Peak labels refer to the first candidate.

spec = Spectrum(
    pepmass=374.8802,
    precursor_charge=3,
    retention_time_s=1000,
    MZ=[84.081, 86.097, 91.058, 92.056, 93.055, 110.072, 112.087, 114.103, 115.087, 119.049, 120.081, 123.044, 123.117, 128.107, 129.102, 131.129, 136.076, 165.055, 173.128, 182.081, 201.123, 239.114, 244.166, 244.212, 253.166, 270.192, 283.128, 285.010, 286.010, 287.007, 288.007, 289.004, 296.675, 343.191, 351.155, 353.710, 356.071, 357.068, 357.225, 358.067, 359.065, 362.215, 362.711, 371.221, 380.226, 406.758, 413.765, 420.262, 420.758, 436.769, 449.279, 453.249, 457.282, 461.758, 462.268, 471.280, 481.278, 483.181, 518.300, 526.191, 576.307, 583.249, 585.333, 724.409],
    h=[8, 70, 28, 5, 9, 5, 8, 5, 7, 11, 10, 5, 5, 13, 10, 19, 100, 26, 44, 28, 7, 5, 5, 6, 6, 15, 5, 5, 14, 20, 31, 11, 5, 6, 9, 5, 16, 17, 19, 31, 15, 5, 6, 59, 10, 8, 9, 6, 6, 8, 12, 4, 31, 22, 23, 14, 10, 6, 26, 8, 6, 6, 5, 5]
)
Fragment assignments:
- y1, 182.081
- y2, 283.128
- y7(2+), 461.758
- y8(2+), 518.300
- b2, 201.123
- b3, 357.225
- b5, 585.333
- b6(2+), 371.221
- b7(2+), 420.758
- b8(2+), 471.280
- y7-NH3(2+), 453.249
- b6-NH3, 724.409
- b6-H2O(2+), 362.215
- b6-NH3(2+), 362.711
- a2, 173.128
- internal LR, 270.192
- Imm-L/I, 86.097
- Imm-R-NH3, 112.087
- Imm-Y, 136.076
Peptide: SLRIDRVTY
Chance of being right: 0.99
PTMs: none
Precursor mass error: -0.5 ppm
Backbone bonds with an ion: 7 of 8
Taxon: Homo sapiens

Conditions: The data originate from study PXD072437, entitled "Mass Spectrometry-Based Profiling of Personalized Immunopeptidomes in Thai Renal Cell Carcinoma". The sample comes from Homo sapiens. Conditions of this sample: material: kidney tumour tissue; clinical group: renal cell carcinoma; extract: HLA class I immunopeptides (W6/32 immunoprecipitation); fraction: 2. Enzyme: none (no digestion step). Instrument: Q Exactive HF.